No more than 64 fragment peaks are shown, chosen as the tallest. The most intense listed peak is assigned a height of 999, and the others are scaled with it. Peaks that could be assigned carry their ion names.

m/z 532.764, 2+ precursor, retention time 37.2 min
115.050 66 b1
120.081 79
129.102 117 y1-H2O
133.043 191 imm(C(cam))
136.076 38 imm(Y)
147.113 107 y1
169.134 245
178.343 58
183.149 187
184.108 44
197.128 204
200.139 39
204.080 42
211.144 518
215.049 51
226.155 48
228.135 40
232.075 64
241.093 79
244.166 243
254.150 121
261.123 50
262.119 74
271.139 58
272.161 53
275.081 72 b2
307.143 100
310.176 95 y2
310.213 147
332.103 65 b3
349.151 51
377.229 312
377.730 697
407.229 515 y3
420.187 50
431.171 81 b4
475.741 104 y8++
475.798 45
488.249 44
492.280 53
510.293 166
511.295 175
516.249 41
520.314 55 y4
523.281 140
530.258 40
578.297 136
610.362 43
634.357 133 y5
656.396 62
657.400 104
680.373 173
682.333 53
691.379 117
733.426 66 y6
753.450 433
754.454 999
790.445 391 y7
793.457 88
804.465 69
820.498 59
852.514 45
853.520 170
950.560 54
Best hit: [Carbamyl]-AC[Carbamidomethyl]GVNIPYK (high)
Mods: carbamylation on the N-terminus and carbamidomethylation on C2; Monoisotopic mass: 1063.5121 Da; Intensity explained: 23%; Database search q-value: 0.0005; Observed mass: 1063.513 Da; Residues the ladder does not order: none

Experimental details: This one is from Arabidopsis thaliana. Sample details: material: whole seedlings; time: 11 days old. The proteins were cleaved with trypsin. Mass spectrometer Orbitrap Fusion Lumos, fragmentation HCD.